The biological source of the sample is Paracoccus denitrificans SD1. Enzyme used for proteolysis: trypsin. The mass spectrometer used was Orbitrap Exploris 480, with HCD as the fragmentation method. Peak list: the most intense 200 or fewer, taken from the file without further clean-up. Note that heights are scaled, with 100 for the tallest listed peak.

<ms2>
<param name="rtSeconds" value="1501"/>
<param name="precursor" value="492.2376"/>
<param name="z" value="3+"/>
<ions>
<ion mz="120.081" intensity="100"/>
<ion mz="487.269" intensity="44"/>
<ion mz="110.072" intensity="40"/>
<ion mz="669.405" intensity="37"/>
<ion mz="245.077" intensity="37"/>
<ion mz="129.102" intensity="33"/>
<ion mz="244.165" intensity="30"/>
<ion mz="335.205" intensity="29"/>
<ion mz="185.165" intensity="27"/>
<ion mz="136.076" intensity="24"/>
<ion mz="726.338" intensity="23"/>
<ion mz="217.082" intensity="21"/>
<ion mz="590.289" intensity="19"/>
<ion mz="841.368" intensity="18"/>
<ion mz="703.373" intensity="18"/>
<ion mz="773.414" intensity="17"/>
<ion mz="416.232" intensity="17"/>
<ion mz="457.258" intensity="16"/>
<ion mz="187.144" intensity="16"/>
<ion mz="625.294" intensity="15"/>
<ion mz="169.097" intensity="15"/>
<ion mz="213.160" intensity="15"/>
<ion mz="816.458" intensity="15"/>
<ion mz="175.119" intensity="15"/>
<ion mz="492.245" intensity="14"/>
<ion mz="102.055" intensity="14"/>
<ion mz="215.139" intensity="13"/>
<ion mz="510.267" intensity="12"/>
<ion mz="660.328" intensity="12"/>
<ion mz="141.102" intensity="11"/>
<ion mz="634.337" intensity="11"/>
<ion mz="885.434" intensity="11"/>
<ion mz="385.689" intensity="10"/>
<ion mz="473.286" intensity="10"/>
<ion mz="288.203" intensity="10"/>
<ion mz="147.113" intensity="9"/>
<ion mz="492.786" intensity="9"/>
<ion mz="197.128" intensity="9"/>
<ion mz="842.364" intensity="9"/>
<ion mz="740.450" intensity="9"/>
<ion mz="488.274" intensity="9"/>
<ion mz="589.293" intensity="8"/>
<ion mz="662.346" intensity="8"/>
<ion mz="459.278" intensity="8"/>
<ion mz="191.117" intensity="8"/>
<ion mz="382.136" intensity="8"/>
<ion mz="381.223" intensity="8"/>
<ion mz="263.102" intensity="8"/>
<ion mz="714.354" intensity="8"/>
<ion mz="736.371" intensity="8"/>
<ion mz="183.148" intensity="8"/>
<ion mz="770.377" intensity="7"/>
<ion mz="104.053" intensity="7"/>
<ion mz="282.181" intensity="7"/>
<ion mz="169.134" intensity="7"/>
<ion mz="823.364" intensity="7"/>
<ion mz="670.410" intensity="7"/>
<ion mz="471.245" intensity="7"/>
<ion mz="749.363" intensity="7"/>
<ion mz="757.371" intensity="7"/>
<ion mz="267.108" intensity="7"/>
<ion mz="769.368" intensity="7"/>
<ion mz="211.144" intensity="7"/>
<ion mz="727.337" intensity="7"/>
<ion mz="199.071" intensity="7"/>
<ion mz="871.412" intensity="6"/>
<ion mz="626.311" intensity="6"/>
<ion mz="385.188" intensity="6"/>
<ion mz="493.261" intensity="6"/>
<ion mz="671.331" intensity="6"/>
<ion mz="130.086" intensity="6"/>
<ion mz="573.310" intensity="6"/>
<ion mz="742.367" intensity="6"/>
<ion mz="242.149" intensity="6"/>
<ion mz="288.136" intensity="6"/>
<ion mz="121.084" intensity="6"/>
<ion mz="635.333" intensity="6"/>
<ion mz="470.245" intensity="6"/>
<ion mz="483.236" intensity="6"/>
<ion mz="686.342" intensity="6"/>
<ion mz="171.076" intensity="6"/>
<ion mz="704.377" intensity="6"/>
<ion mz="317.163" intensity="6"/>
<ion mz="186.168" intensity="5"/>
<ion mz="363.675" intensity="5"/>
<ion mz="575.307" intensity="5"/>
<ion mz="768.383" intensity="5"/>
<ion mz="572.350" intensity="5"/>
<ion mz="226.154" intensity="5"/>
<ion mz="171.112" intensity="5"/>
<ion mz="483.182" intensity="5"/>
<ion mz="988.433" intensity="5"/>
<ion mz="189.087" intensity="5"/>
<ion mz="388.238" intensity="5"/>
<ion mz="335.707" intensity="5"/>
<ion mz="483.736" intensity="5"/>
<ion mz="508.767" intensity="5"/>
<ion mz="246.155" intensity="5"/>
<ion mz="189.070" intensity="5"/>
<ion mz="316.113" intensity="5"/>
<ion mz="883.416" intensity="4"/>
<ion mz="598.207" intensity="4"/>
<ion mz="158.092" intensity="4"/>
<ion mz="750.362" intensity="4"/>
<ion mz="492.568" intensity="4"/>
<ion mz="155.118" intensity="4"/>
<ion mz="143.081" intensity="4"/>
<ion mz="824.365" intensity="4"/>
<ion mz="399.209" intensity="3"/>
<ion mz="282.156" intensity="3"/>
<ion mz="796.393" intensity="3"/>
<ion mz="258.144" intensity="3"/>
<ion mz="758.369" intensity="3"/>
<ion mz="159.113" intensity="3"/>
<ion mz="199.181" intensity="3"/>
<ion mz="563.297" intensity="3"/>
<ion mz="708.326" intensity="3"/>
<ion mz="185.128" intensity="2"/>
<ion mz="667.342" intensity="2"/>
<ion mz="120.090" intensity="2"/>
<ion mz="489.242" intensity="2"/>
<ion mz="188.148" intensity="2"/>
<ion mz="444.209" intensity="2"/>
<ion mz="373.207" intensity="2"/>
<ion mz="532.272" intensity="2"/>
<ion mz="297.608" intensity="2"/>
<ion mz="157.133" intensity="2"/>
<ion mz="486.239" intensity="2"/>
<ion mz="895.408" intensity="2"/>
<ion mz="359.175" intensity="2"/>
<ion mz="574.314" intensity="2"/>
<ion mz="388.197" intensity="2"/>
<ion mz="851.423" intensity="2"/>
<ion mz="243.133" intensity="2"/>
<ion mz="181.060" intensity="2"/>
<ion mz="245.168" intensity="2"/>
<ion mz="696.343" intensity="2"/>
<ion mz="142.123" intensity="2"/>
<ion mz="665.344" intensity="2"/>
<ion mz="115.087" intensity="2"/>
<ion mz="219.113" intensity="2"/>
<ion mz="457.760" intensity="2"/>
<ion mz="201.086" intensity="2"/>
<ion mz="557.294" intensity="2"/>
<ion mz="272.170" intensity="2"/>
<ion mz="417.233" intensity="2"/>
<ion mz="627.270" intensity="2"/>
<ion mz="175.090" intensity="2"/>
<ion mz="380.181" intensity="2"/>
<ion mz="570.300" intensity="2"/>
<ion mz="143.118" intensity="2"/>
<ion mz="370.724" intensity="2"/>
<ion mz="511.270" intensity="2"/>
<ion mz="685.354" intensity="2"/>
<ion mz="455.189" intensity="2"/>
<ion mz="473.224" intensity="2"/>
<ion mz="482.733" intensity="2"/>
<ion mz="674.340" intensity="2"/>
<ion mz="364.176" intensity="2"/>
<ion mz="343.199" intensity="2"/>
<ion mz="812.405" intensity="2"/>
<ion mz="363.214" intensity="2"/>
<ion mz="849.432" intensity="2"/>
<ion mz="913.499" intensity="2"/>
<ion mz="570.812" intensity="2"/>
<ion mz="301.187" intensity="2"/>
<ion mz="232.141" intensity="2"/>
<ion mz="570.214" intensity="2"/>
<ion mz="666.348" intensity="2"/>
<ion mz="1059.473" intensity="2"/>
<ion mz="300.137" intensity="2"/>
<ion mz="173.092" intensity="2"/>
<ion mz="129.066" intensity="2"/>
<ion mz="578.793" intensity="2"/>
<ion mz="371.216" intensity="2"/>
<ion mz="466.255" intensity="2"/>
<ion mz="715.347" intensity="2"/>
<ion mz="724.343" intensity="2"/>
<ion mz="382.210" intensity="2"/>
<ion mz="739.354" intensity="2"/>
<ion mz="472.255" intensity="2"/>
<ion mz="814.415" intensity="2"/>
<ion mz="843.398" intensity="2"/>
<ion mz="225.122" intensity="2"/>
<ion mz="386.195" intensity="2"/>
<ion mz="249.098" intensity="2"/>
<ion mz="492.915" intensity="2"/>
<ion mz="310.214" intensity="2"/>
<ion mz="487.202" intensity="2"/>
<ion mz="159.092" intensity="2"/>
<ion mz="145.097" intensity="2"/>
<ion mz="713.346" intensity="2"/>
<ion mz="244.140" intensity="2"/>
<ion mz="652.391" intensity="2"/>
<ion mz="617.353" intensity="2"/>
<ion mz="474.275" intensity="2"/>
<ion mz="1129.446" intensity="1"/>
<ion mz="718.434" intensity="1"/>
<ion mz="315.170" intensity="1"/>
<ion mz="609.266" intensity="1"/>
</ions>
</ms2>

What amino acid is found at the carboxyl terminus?
K, that is, lysine.

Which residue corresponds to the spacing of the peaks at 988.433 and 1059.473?
Gap 71.040: alanine (A), residue mass 71.037.

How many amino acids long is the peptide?
Residue count: 13.

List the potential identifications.
KGMVAFDTDEHPK, almost certain

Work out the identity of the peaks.
147.113: y1
244.165: y2
381.223: y3
191.117: y3 2+
510.267: y4
625.294: y5
726.338: y6
363.675: y6 2+
841.368: y7
988.433: y8
1059.473: y9
317.163: b3
416.232: b4
487.269: b5
634.337: b6
749.363: b7
129.102: y1-H2O
130.086: y1-NH3
226.154: y2-H2O
363.214: y3-H2O
708.326: y6-H2O
823.364: y7-H2O
169.097: b2-NH3
300.137: b3-NH3
399.209: b4-NH3
470.245: b5-NH3
388.238: a4
459.278: a5
486.239: precursor-H2O 3+
288.136: internal-GMV
359.175: internal-GMVA
382.136: internal-DEH
483.182: internal-TDEH
102.055: E immonium
104.053: M immonium
110.072: H immonium
120.081: F immonium
121.084: F immonium iso1
245.168: y2 iso1
364.176: y6 2+ iso1
417.233: b4 iso1
488.274: b5 iso1
511.270: y4 iso1
727.337: y6 iso1
750.362: b7 iso1
824.365: y7-H2O iso1
Probable second peptide in the scan: DEAPVLNAR, charge 2, m/z 492.76; its peaks: y1 175.119, b2 245.077, y2 246.155, b3 316.113, y4 473.286, y5 572.350, y6 669.405